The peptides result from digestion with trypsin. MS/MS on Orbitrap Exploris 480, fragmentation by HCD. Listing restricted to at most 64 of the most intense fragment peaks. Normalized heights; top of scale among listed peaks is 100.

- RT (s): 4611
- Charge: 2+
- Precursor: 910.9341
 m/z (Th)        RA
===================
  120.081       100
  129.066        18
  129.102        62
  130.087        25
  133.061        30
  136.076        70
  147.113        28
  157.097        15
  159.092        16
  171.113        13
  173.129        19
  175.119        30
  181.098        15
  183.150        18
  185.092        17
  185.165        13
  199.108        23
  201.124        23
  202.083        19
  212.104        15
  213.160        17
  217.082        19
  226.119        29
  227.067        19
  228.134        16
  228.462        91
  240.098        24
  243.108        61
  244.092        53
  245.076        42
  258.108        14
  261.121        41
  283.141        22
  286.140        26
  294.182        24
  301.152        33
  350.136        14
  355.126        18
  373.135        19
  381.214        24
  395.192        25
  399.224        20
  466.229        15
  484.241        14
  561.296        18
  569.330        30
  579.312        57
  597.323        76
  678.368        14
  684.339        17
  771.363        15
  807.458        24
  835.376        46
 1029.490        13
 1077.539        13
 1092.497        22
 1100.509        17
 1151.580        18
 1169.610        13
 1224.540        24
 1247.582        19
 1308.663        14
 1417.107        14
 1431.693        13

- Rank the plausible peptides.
  #1 SPTPTLPLSTSSFDEQN 0.99

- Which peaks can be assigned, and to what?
  y1+ = 133.06; y2+ = 261.12; y11+ = 1224.54; b2+ = 185.09; b3+ = 286.14; b5+ = 484.24; b6+ = 597.32; b8+ = 807.46; b12+ = 1169.61; b14+ = 1431.69; y2-H2O+ = 243.11; y2-NH3+ = 244.09; y3-NH3+ = 373.14; b5-H2O+ = 466.23; b6-H2O+ = 579.31; b12-H2O+ = 1151.58; a2+ = 157.10; a6+ = 569.33; int. SFD = 350.14; int. PLST = 399.22; immonium F = 120.08

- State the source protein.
  Proline-rich protein 11 (PRR11, Q96HE9), residues 344 to 360.

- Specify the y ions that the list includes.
  y1, y2 and y11.

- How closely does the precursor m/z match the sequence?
  The calculated value is m/z 910.9311, and the resulting error is +3.3 ppm.

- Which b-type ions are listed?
  b2, b3, b5, b6, b8, b12 and b14.